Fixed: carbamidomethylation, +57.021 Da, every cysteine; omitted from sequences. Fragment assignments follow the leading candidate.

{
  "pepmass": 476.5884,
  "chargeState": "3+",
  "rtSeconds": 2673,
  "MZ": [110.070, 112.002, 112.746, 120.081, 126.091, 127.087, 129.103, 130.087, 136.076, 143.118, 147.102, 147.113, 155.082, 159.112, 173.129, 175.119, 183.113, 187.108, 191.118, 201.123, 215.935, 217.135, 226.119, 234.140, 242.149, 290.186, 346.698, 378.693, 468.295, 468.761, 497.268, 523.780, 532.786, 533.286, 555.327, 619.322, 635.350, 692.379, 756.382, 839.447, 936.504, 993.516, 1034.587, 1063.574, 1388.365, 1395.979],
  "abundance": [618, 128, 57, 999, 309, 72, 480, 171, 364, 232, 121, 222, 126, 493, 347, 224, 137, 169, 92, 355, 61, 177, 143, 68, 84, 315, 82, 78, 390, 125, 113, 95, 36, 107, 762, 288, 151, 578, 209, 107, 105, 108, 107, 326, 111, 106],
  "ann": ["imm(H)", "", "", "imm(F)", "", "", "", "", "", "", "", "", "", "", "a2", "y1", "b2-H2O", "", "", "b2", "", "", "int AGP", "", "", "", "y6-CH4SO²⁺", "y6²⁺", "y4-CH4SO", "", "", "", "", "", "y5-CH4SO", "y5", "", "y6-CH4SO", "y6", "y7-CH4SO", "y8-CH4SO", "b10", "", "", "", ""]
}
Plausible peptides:
#1 LSVAGPFHSPLM[+15.9949]R (confidence 90%)
Modifications: oxidation on M12; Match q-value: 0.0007; Precursor neutral mass: 1426.743 Da

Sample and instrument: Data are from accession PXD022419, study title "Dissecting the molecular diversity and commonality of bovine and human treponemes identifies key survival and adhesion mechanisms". Sample conditions: organism: Treponema pedis; material: cell pellet. Proteins were subjected to digestion with trypsin. Run on Q Exactive.